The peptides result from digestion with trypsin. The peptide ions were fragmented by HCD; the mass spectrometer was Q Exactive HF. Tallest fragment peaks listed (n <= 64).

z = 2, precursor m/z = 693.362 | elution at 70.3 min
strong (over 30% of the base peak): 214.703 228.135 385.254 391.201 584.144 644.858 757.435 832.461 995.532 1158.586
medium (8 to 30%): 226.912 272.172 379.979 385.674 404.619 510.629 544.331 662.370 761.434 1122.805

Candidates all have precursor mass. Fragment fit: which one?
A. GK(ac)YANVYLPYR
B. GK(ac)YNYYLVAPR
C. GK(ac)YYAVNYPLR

GK(ac)YYAVNYPLR, candidate C.

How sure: 90%
Alternatives: (ac)-GKYYAVNYPLR (confidence 5%)
Explained peaks (top candidate): 228.135: b2, 385.254: y3, 391.201: b3, 662.370: y5, 761.434: y6, 832.461: y7, 995.532: y8, 1158.586: y9